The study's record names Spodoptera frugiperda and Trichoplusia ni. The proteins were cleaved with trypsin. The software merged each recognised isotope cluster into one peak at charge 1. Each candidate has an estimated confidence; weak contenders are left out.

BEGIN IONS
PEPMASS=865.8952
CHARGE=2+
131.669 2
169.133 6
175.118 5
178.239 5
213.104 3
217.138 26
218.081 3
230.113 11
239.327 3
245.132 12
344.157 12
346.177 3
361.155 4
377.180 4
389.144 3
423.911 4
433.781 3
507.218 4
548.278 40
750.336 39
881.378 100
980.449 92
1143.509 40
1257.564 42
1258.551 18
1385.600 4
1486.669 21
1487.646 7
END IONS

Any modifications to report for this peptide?
No.

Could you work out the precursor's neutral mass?
In daltons, 1729.776, from (m/z − 1.00728) × 2.

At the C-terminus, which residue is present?
Arginine, written R.

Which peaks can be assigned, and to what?
- 175.118: y1
- 217.138: a2
- 230.113: internal TQ
- 245.132: b2
- 344.157: internal TQN
- 346.177: b3
- 361.155: internal MTQ
- 377.180: internal NYV
- 507.218: internal TQNY
- 548.278: y5
- 750.336: y7
- 881.378: y8
- 980.449: y9
- 1143.509: y10
- 1257.564: y11
- 1385.600: y12
- 1486.669: y13

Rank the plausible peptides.
IMTQNYVMSDGSTQR
Confidence in the match: 99%

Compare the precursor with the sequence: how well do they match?
Expected m/z 865.8955; deviation -0.3 ppm.

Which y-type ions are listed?
y1, y5, y7, y8, y9, y10, y11, y12 and y13.

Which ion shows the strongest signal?
m/z 881.378 is assigned as y8, that is, the last 8 residues (MSDGSTQR), charge 1+.

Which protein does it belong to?
Adenosine 3'-phospho 5'-phosphosulfate transporter 1 (LOC113499723, A0A7E5W6H1, Trichoplusia ni), residues 132 to 146.